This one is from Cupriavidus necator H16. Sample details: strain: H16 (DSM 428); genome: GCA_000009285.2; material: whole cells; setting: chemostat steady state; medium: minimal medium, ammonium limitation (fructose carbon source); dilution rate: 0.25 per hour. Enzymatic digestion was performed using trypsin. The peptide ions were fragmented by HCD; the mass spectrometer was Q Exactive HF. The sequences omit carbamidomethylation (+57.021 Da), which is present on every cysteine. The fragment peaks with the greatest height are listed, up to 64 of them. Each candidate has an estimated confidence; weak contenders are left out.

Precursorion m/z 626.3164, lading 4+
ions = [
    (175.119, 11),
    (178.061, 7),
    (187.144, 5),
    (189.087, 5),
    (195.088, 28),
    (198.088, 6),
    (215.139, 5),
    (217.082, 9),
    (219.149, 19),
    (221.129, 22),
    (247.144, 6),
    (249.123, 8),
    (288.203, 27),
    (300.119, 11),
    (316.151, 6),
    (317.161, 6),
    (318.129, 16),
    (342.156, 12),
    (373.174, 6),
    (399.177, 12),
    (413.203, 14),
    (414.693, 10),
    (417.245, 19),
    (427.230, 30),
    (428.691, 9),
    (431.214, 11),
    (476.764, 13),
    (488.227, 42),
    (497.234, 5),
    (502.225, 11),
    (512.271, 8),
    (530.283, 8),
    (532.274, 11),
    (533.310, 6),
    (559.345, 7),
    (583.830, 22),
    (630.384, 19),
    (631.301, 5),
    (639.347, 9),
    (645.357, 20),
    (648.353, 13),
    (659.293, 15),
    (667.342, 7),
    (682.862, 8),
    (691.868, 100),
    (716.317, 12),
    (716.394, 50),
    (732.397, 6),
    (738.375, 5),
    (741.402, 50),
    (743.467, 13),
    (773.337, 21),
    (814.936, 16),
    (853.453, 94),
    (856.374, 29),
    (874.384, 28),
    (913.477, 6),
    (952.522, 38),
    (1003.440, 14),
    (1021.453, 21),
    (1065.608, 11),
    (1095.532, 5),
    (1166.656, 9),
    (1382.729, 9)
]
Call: GHFGPYGGTFVSETLVHALDELR
Confidence: high, 99%
Formula: C114H168N30O34
Explained intensity: 85%
Cleavages seen: 20 of 22
Protein's organism: Cupriavidus necator
Ions assigned:
175.12: y1
187.14: int TL-CO
189.09: int SE-CO
195.09: b2
215.14: int TL
217.08: int SE
219.15: int FV-CO
221.13: int TF-CO
247.14: int FV
249.12: int TF
288.20: y2
300.12: int SET-H2O
316.15: int VSE
318.13: int SET
342.16: b3
399.18: b4
417.25: y3
427.23: y7++
428.69: b9-H2O++
431.21: int SETL
476.76: y8++
502.23: b10-H2O++
532.27: y4
533.31: y9++
583.83: y10++
631.30: a6
639.35: y11-H2O++
645.36: y5
648.35: y11++
659.29: b6
682.86: y12-H2O++
691.87: y12++
716.32: b7
716.39: y6
732.40: y13-H2O++
741.40: y13++
773.34: b8
814.94: y14++
853.45: y7
856.37: b9-H2O
874.38: b9
913.48: y17-H2O++
952.52: y8
1003.44: b10-H2O
1021.45: b10
1065.61: y9
1166.66: y10
1382.73: y12